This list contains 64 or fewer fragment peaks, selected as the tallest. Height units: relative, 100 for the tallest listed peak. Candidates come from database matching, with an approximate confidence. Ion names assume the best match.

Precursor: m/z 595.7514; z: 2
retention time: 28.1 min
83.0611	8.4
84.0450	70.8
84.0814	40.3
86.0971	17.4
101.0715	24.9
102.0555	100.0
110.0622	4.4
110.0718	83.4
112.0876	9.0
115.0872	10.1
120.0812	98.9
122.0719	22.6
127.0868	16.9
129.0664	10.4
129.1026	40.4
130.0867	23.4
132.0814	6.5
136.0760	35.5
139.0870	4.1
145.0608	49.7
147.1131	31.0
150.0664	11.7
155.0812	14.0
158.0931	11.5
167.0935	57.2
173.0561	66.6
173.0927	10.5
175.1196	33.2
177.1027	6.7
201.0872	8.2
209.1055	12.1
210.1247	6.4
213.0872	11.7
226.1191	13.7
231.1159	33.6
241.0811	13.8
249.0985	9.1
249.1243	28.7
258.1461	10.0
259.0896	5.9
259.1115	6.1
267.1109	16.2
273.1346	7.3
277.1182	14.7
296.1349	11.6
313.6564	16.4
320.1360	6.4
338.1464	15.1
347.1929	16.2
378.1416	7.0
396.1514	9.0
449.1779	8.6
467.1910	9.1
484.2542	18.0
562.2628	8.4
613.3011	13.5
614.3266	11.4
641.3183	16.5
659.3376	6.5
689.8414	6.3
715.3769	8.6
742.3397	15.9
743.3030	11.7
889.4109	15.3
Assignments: 84.0450 is imm(E-H2O) | 84.0814 is imm(K-NH3) | 102.0555 is imm(E) | 110.0718 is imm(H) | 120.0812 is imm(F) | 129.1026 is y1-H2O | 130.0867 is y1-NH3 | 145.0608 is a1 | 147.1131 is y1 | 173.0561 is b1 | 258.1461 is y2-H2O | 320.1360 is internal EHA-H2O | 338.1464 is internal EHA | 347.1929 is y3 | 378.1416 is internal EEH-H2O | 396.1514 is internal EEH | 449.1779 is b7-H2O²⁺ | 467.1910 is internal EEHA | 484.2542 is y4 | 613.3011 is y5 | 742.3397 is y6 | 889.4109 is y7
Sequence: (carb)-EEFEEHAEK [fairly confident]
Modifications: carbamylation on the N-terminus; Molecular formula: C50H71N13O21; Calculated monoisotopic mass: 1189.4887 Da; Precursor mass error: -0.4 ppm; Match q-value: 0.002; Protein: Acyl-CoA-binding domain-containing protein 6 (ACBP6, P57752); Residues whose order the peaks leave open: A7-E8

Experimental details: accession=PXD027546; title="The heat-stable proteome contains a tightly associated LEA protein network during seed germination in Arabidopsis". The specimen is from Arabidopsis thaliana. Recorded for this sample: strain: Col-0; genotype: wild type; extract: heat-stable protein fraction. The proteins underwent trypsin digestion. Run on Q Exactive HF, fragmented with HCD.